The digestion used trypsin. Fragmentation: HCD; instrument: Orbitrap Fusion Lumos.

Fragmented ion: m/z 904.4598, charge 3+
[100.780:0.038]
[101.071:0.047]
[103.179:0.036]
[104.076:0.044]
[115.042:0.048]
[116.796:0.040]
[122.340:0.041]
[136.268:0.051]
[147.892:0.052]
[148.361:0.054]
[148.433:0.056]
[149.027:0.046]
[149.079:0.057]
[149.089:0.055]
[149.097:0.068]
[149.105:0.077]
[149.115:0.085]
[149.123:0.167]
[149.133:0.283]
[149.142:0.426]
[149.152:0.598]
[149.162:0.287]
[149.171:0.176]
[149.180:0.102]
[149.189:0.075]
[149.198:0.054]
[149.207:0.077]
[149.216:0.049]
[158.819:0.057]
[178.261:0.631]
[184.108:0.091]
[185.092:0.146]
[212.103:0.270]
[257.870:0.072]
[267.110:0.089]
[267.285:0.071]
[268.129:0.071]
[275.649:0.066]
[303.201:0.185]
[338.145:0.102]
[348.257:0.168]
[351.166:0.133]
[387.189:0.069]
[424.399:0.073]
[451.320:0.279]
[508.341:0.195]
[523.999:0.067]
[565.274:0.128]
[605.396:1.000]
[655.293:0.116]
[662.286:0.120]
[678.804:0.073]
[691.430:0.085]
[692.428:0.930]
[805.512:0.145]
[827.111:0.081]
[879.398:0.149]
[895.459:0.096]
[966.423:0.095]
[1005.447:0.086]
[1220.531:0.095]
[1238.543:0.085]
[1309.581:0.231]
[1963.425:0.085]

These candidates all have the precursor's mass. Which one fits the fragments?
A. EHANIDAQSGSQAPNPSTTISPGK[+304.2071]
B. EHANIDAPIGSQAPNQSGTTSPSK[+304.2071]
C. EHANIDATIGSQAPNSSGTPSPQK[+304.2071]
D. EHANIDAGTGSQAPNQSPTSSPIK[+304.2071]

(A)
For the b and y ions, the match counts are 14 for A, 4 for B, 4 for C and 5 for D.

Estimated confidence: 0.99
Peak annotations: y3 at 605.40, y4 at 692.43, y1 at 451.32, internal PN at 212.10, b13 at 1309.58, y2 at 508.34, y3++ at 303.20, b8 at 879.40, internal PS at 185.09, y5 at 805.51, b5 at 565.27, b6-H2O at 662.29, b13++ at 655.29, b3 at 338.15, b12-H2O at 1220.53, b9 at 966.42, internal PN-CO at 184.11, b2 at 267.11, b10-H2O at 1005.45, b12 at 1238.54, internal PSTT at 387.19, imm Q at 101.07